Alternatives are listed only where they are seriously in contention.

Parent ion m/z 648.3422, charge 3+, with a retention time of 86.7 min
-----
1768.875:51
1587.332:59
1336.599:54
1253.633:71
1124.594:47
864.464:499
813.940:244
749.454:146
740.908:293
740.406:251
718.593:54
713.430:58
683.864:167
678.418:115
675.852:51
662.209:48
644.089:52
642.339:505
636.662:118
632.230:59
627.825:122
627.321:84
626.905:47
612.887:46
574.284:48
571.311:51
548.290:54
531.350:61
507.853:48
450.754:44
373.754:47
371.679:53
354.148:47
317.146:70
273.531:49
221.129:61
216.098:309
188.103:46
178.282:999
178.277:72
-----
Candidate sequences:
#1 TNTFLIEGEHLVEEALK	strong, 90%
Modified residues: none
Calculated mass: 1942.0048 Da
Cleavages seen: 6 of 16
Neutral mass: 1942.005 Da
Order not shown by the fragments: T1-N2, G8-K17
Annotation: 1124.594 y10, 1253.633 y11, 627.321 y11^2, 683.864 y12^2, 740.406 y13^2, 813.940 y14^2, 864.464 y15^2, 216.098 b2, 317.146 b3, 571.311 y5-H2O, 188.103 a2, 642.339 precursor-H2O^3, 627.825 y11^2 M+1, 740.908 y13^2 M+1

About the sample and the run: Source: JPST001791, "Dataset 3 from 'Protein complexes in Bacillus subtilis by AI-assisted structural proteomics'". Source organism: Bacillus subtilis subsp. subtilis str. 168. Cells crosslinked in suspension with DSSO, lysed; soluble proteome fractionated by protein SEC into pools; tryptic digestion; crosslinked peptides enriched by SCX and separated by peptide SEC; Orbitrap Fusion Lumos or Q Exactive HF LC-MS/MS. Sample details: strain: 168; material: cells, soluble proteome; treatment: in-cell crosslinking with DSSO; extract: crosslinked peptides enriched by cation exchange and size exclusion chromatography. Peptides were produced with trypsin as the protease. Recorded on Orbitrap Fusion Lumos.